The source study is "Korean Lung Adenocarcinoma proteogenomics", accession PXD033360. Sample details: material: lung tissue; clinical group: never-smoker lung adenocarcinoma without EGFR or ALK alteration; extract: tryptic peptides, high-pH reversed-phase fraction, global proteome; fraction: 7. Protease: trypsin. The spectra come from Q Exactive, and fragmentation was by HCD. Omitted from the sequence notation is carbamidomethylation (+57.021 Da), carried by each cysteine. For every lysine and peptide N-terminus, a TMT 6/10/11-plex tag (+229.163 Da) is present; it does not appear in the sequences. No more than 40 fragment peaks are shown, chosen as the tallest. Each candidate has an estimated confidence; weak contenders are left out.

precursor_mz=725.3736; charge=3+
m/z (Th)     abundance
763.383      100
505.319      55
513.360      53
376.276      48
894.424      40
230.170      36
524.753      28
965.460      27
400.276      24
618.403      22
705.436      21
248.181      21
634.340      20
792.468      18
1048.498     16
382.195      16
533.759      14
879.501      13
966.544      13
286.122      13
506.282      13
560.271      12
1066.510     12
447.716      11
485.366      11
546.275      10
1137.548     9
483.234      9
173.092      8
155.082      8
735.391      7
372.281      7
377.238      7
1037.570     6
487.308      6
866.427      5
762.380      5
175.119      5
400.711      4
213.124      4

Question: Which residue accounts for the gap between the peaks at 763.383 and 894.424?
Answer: The observed gap, 131.041, agrees with the residue mass of methionine (M), 131.040.

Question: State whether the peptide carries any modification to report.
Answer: No.

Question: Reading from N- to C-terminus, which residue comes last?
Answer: Lysine, symbol K.

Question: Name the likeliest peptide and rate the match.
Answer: FEQEMATAASSSSLEK (confident)

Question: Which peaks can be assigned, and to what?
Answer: internal AT-H2O at 155.082; internal AT at 173.092; whole tag at 230.170; y1 at 376.276; b1 at 377.238; y2-H2O at 487.308; y2 at 505.319; b2 at 506.282; y3 at 618.403; b3 at 634.340; y4 at 705.436; a4 at 735.391; y13-NH3 2+ at 762.380; b4 at 763.383; y5 at 792.468; a5 at 866.427; y6 at 879.501; b5 at 894.424; b6 at 965.460; y8 at 1037.570; b7-H2O at 1048.498; b7 at 1066.510; b8 at 1137.548